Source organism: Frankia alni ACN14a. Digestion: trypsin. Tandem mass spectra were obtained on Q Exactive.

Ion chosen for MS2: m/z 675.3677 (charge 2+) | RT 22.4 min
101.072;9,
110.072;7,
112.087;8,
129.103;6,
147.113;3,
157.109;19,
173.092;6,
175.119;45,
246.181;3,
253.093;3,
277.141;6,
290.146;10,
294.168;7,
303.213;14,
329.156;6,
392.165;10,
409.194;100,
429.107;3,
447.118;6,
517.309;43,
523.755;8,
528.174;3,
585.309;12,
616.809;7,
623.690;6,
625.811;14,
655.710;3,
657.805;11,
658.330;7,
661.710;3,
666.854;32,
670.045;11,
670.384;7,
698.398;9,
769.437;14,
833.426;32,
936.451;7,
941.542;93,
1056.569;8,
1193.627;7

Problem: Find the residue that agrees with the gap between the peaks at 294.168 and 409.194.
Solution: gap=115.026; residue=aspartate (D); residue mass=115.027

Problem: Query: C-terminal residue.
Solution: R = arginine.

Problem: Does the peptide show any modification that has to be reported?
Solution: Nope.

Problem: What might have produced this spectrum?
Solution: RHDPVLDTQLR
Probability correct: 0.99

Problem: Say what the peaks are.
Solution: y1 (175.12) | y4 (517.31) | y8 (941.54) | y9 (1056.57) | y10 (1193.63) | b2 (294.17) | b3 (409.19) | b7 (833.43) | y1-H2O (157.11) | b2-NH3 (277.14) | b3-NH3 (392.17) | prec-NH3++ (666.85) | HD internal (253.09) | imm(Q) (101.07) | imm(H) (110.07) | imm(R-NH3) (112.09)

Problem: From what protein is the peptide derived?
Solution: Ferritin (FRAAL4504, Q0RH87), residues 75 to 85.